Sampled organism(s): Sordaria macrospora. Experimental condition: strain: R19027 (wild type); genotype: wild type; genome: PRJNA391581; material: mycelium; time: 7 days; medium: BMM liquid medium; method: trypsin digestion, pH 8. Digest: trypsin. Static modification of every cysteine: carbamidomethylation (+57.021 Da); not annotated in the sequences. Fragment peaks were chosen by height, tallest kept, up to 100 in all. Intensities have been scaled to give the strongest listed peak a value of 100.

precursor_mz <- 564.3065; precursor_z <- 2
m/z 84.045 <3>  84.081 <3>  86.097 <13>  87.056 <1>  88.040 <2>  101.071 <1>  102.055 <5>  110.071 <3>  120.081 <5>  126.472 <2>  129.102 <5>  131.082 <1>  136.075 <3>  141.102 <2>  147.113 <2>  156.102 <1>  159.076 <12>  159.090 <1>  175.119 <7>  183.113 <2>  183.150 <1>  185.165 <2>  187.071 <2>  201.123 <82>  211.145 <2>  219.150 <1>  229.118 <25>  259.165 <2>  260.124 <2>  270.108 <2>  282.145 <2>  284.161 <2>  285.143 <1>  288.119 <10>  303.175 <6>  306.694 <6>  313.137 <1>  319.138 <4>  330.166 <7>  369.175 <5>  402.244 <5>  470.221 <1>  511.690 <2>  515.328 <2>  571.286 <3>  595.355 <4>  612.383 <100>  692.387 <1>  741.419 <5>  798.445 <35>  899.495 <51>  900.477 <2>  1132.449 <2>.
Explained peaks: 175.119: y1 | 303.175: y2 | 402.244: y3 | 515.328: y4 | 612.383: y5 | 306.694: y5 2+ | 741.419: y6 | 798.445: y7 | 899.495: y8 | 229.118: b2 | 330.166: b3 | 595.355: y5-NH3 | 369.175: b4-H2O | 88.040: a1 | 201.123: a2 | 131.082: internal TG-CO | 159.076: internal TG | 183.150: internal PL-CO | 187.071: internal GE | 211.145: internal PL | 270.108: internal TGE-H2O | 288.119: internal TGE | 84.045: immonium E-H2O | 86.097: immonium L/I | 101.071: immonium Q | 102.055: immonium E
Peptide candidates: {"DITGEPLVQR": "99%"}
Monoisotopic mass: 1126.5982 Da; Mass error: +0.2 ppm; Explained intensity: 88%; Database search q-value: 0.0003; From protein: Adenylate kinase (ADK1, A0A8S9A1C4); Organism: Sordaria macrospora; Precursor neutral mass: 1126.598 Da; Peptide ends: one end was not made by the enzyme; Order not shown by the fragments: D1-I2